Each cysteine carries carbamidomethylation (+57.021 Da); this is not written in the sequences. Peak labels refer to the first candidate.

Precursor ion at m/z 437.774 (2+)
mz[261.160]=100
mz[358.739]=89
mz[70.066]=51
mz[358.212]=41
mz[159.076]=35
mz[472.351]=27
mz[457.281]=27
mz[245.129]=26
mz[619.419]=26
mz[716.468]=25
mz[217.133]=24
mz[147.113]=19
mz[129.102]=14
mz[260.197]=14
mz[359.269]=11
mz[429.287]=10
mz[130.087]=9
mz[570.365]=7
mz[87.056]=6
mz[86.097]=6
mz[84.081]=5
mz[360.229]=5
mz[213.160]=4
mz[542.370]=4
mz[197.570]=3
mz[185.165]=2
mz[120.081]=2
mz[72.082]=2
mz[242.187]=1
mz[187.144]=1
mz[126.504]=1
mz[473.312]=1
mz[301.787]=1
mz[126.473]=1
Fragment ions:
* 147.113 = y1 +K
* 260.197 = y2 +L
* 359.269 = y3 +V
* 472.351 = y4 +L
* 619.419 = y5 +F
* 716.468 = y6 +P
* 358.739 = y6^2
* 159.076 = b2 +SA
* 129.102 = y1-H2O
* 130.087 = y1-NH3
* 242.187 = y2-H2O
* 185.165 = internal LV-CO
* 213.160 = internal LV
* 217.133 = internal PF-CO
* 245.129 = internal PF
* 261.160 = internal FL
* 358.212 = internal PFL
* 360.229 = internal FLV
* 457.281 = internal PFLV
* 473.312 = internal FLVL
* 570.365 = internal PFLVL
* 70.066 = imm(P)
* 72.082 = imm(V)
* 84.081 = imm(K-NH3)
* 86.097 = imm(L/I)
* 120.081 = imm(F)
Potential peptides:
- SAPFLVLK (confident, 99%)
Mods: none
Chemical formula: C43H71N9O10
Monoisotopic mass: 873.5324 Da
Matched intensity: 95%
Bond coverage: 6 of 7
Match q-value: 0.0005
Source protein: HECT-type E3 ubiquitin transferase (SMACR_06263, A0A8S8ZDN5)
Protein positions: 1941-1948
Neutral mass: 873.533 Da
Residues the ladder does not order: S1-A2

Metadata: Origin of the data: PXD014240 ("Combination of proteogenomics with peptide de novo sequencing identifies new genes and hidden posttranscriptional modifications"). organism=Sordaria macrospora. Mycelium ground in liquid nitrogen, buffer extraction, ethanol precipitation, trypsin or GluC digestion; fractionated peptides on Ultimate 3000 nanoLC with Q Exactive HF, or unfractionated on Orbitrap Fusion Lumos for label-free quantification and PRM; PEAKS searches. Protein cleavage by trypsin.